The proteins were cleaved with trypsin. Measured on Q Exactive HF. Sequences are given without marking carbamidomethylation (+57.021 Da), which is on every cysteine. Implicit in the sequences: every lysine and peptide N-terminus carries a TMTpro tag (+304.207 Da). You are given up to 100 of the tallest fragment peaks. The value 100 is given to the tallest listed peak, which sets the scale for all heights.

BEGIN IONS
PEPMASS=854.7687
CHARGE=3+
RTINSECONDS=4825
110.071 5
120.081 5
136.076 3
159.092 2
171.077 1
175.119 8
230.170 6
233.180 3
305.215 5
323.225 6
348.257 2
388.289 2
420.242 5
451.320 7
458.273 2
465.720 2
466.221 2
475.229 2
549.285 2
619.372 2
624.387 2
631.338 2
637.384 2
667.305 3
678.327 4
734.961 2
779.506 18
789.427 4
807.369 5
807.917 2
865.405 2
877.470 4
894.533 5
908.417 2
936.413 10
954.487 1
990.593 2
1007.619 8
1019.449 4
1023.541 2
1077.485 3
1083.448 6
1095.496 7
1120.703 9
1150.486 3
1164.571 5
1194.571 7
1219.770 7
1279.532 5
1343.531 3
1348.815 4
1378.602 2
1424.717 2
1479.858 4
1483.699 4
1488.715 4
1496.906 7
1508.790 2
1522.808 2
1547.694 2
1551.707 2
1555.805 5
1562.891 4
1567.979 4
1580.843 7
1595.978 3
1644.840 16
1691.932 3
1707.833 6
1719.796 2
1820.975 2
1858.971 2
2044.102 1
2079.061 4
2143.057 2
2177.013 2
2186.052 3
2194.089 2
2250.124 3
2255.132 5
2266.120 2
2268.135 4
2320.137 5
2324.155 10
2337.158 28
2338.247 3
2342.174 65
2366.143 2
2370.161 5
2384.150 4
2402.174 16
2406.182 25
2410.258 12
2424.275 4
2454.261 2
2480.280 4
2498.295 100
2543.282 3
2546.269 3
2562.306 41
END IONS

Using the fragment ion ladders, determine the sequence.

The precursor at m/z 854.7687 with charge 3+ has a neutral mass of 2561.284 Da.

y-ion ladder, read starting at the C-terminus, from H2O plus a proton (19.018):
y1 175.119: +156.101 = R
y(n) 779.506: +604.387 = a stretch of undetermined residues
y(n) 894.533: +115.027 = D
y(n) 1007.619: +113.086 = L/I
y(n) 1120.703: +113.084 = L/I
y(n) 1219.770: +99.067 = V
y(n) 1348.815: +129.045 = E
y(n) 1479.858: +131.043 = M
y(n) 2143.057: +663.199 = a stretch of undetermined residues
What is left from the last y ion to MH+: 419.23 = D with the terminal +304.21

b series, reading in from the N-terminus, initial value a proton (1.007):
b1 420.242: +419.235 = D with the terminal +304.21
b2 549.285: +129.043 = E
b3 678.327: +129.042 = E
b4 807.369: +129.042 = E
b5 936.413: +129.044 = E
b6 1083.448: +147.035 = M(+15.99)
b8 1343.531: +260.083 = a gap that could be E + M

So far the sequence reads DEEEEM(+15.99)MEVLLD[gap 604.387]R, with masses in place of the unread parts. L is written for L/I.

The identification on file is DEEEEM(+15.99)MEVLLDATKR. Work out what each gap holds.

604.387 Da is ATK(+304.21), whose residues add up to 604.387.
The whole peptide comes to 2561.285 Da, against 2561.284 measured.

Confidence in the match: confident
Fragment matches:
| m/z | ion |
|---|---|
| 175.119 | y(1) |
| 305.215 | whole tag |
| 420.242 | b(1) |
| 549.285 | b(2) |
| 678.327 | b(3) |
| 779.506 | y(4) |
| 807.369 | b(4) |
| 894.533 | y(5) |
| 908.417 | a(5) |
| 936.413 | b(5) |
| 990.593 | y(6)-NH3 |
| 1007.619 | y(6) |
| 1019.449 | b(6)-CH4SO |
| 1083.448 | b(6) |
| 1120.703 | y(7) |
| 1150.486 | b(7)-CH4SO |
| 1219.770 | y(8) |
| 1279.532 | b(8)-CH4SO |
| 1343.531 | b(8) |
| 1348.815 | y(9) |
| 1378.602 | b(9)-CH4SO |
| 1479.858 | y(10) |
| 1562.891 | y(11)-CH4SO |
| 1691.932 | y(12)-CH4SO |
| 1719.796 | b(12)-CH4SO |
| 1820.975 | y(13)-CH4SO |
| 2079.061 | y(15)-CH4SO |
| 2143.057 | y(15) |
| 2370.161 | b(15)-H2O |
| 2562.306 | parent |